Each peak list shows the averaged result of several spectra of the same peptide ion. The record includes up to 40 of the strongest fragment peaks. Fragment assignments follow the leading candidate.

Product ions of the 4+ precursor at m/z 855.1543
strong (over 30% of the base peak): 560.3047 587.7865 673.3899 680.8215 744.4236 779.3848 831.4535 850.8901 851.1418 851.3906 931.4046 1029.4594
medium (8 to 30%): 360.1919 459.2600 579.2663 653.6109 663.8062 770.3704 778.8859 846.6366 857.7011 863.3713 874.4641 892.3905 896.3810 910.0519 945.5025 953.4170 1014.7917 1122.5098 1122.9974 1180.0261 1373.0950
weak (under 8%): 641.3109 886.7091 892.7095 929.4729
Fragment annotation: y3 360.1919, y4 459.2600, y5 560.3047, y11-NH3^2+ 579.2663, y11^2+ 587.7865, b19^3+ 653.6109, y6 673.3899, y12^2+ 680.8215, y7 744.4236, y14-NH3^2+ 770.3704, y14^2+ 778.8859, y14^2+ M+1 779.3848, y8 831.4535, prec-NH3^4+ 850.8901, prec-NH3^4+ M+1 851.1418, prec-NH3^4+ M+2 851.3906, b9-H2O 892.3905, b18^2+ 931.4046, y9 945.5025, b27^3+ 953.4170, b20^2+ 1029.4594, b21^2+ 1122.5098, b21^2+ M+1 1122.9974, b22^2+ 1180.0261, b26^2+ 1373.0950
Call: HRPSSGSNSSFWTTNSGAPVWN(deam)NNSALTVGQR (weak, 60%); or HRPSSGSNSSFWTTNSGAPVWNN(deam)NSALTVGQR (very weak, 25%); or something else (very weak, 15%)
Same sequence; the site is what is uncertain.
Organism: Zea mays

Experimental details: organism=Zea mays. For these spectra the fragmentation method was CID.